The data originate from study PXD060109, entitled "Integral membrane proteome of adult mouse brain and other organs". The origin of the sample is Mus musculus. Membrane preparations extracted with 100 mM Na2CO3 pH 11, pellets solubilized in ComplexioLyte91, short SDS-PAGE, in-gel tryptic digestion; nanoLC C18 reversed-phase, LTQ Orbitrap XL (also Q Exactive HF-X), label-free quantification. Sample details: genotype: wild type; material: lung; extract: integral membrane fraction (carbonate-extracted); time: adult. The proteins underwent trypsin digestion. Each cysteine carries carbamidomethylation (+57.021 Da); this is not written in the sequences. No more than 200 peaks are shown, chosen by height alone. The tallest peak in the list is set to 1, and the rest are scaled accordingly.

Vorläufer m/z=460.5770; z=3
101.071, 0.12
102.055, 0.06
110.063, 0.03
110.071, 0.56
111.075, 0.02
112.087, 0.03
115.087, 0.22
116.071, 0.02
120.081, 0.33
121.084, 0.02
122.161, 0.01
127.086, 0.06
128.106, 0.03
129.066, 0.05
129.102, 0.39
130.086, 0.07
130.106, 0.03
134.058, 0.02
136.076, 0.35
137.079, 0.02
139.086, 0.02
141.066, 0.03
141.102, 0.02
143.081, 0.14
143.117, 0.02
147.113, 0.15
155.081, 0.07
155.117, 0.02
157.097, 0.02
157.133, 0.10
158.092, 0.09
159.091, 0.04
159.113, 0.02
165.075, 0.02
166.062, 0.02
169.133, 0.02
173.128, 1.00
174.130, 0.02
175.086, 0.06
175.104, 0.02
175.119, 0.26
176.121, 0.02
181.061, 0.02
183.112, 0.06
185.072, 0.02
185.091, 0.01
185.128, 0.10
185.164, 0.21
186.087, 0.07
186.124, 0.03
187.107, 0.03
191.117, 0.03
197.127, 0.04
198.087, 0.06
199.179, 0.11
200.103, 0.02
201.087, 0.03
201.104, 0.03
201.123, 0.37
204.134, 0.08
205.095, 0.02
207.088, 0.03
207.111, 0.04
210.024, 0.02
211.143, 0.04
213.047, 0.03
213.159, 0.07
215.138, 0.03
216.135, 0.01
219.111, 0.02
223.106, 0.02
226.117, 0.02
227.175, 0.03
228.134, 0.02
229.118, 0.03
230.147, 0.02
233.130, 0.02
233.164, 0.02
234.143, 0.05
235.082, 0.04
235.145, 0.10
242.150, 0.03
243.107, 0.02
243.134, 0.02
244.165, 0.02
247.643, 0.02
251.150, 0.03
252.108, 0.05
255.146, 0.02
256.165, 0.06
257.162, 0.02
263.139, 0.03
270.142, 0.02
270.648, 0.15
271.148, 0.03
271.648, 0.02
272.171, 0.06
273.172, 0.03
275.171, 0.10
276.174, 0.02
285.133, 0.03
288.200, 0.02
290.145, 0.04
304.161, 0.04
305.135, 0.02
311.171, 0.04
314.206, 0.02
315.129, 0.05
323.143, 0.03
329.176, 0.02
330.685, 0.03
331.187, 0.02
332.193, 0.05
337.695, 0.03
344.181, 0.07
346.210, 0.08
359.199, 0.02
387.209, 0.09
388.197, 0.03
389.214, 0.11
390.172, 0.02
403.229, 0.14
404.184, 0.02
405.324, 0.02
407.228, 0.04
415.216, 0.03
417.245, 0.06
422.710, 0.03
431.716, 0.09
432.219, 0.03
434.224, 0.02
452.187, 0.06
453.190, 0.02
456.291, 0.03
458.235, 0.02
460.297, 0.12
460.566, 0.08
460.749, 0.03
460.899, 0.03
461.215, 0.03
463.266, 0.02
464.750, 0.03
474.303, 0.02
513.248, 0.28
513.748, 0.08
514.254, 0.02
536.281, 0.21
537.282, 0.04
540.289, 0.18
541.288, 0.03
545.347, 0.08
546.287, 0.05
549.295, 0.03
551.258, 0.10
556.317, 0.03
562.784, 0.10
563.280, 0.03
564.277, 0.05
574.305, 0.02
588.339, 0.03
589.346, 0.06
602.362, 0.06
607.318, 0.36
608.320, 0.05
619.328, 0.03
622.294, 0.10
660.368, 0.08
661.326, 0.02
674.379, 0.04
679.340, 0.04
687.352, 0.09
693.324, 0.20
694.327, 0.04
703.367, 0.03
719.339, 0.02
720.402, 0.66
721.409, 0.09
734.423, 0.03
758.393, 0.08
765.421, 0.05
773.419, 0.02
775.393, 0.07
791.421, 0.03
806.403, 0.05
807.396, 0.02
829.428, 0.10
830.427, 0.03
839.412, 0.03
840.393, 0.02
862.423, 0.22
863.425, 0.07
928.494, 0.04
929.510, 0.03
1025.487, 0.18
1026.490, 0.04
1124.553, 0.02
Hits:
1. AALVYSDDKLER | 99%
Mods: none | Elemental formula: C60H98N16O21 | Share of listed intensity explained: 21% | Bond coverage: 9 of 11 | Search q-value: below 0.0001 | Protein's organism: Mus musculus | Observed mass: 1378.709 Da
Peaks accounted for:
- 175.119: y1 +R
- 304.161: y2 +E
- 417.245: y3 +L
- 660.368: y5 +DK
- 330.685: y5^2
- 775.393: y6 +D
- 388.197: y6^2
- 862.423: y7 +S
- 431.716: y7^2
- 1025.487: y8 +Y
- 513.248: y8^2
- 1124.553: y9 +V
- 562.784: y9^2
- 619.328: y10^2 +L
- 143.081: b2 +AA
- 256.165: b3 +L
- 158.092: y1-NH3
- 422.710: y7-H2O^2
- 115.087: a2
- 102.055: E immonium
- 112.087: R-NH3 immonium
- 136.076: Y immonium
- 137.079: Y immonium 13C
- 176.121: y1 13C
- 331.187: y5^2 13C
- 432.219: y7^2 13C
- 513.748: y8^2 13C
- 514.254: y8^2 13C2
- 563.280: y9^2 13C
- 863.425: y7 13C
- 1026.490: y8 13C